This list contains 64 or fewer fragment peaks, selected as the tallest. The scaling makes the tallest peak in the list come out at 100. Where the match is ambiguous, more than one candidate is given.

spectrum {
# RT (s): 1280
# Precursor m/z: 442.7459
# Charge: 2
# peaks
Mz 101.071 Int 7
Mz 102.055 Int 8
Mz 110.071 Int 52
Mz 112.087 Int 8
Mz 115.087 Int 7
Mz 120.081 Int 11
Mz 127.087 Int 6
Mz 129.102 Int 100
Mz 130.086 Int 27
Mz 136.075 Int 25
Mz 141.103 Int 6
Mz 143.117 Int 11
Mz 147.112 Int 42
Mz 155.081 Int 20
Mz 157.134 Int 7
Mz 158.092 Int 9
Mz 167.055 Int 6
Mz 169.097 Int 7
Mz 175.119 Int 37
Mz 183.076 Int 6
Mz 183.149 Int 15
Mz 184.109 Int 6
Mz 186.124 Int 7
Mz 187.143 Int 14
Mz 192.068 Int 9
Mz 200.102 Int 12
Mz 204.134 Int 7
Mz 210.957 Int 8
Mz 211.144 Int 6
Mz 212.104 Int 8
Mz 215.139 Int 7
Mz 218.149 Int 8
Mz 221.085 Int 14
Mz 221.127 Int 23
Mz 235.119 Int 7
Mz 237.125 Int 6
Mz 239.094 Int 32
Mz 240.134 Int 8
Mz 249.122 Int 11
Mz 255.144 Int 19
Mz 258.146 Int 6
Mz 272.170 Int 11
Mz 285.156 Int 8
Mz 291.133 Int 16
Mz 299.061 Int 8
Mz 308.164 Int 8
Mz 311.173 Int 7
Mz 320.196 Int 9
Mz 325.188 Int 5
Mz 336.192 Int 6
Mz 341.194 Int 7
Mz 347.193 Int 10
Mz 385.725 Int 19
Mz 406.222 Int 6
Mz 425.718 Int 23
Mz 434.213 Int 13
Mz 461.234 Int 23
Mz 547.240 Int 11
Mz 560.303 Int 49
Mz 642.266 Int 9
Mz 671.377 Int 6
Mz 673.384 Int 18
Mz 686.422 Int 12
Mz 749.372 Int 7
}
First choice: NPLVNAEK
P(correct): 99%
Molecular formula: C38H65N11O13
Theoretical neutral mass: 883.4763 Da
Explained intensity: 36%
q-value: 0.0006
Neutral mass: 883.477 Da
Order taken from the database: A6-E7
Annotated peaks: 102.06 imm(E), 129.10 y1-H2O, 130.09 y1-NH3, 147.11 y1, 184.11 a2, 212.10 b2, 258.15 y2-H2O, 285.16 int(VNA), 308.16 b3-NH3, 325.19 b3, 347.19 y3, 385.73 y7++, 461.23 y4, 560.30 y5, 673.38 y6

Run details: For digestion, trypsin was used. The peptides were measured on Q Exactive HF.